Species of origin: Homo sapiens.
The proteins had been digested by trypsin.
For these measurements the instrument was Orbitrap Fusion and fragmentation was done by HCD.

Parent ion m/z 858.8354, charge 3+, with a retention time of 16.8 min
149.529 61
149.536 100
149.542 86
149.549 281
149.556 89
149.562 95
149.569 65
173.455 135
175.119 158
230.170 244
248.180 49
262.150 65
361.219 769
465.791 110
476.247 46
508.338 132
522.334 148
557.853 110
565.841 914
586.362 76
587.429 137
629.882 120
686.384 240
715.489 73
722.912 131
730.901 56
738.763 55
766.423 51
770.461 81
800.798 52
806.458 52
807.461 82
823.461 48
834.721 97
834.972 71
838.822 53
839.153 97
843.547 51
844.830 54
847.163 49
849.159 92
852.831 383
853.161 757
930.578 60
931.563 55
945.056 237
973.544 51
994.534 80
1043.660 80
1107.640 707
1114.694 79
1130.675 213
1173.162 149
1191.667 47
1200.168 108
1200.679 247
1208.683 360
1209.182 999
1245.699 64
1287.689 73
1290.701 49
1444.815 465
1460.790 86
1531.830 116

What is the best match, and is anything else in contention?
[TMT6plex]-K[TMT6plex]QQSIAGSADSK[TMT6plex]PIDVSR
Confidence: 99%

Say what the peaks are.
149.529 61 ?
149.536 100 ?
149.542 86 ?
149.549 281 ?
149.556 89 ?
149.562 95 ?
149.569 65 ?
173.455 135 ?
175.119 158 y1
230.170 244 tag ion
248.180 49 ?
262.150 65 y2
361.219 769 y3
465.791 110 b4^2
476.247 46 y4
508.338 132 ?
522.334 148 b5^2
557.853 110 b6^2
565.841 914 y8^2
586.362 76 b7^2
587.429 137 b1
629.882 120 b8^2
686.384 240 y6
715.489 73 b2
722.912 131 b10^2
730.901 56 y12^2
738.763 55 ?
766.423 51 b11^2
770.461 81 ?
800.798 52 ?
806.458 52 ?
807.461 82 ?
823.461 48 ?
834.721 97 ?
834.972 71 ?
838.822 53 ?
839.153 97 ?
843.547 51 b3
844.830 54 ?
847.163 49 ?
849.159 92 ?
852.831 383 precursor-H2O^3
853.161 757 precursor-NH3^3
930.578 60 b4
931.563 55 ?
945.056 237 b12^2
973.544 51 ?
994.534 80 y17^2
1043.660 80 b5
1107.640 707 b15^2
1114.694 79 b6
1130.675 213 y8
1173.162 149 ?
1191.667 47 ?
1200.168 108 ?
1200.679 247 b17^2
1208.683 360 ?
1209.182 999 ?
1245.699 64 y9
1287.689 73 ?
1290.701 49 ?
1444.815 465 b10
1460.790 86 y12
1531.830 116 ?

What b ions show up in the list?
b1, b2, b3, b4, b5, b6, b7, b8, b10, b11, b12, b15 and b17.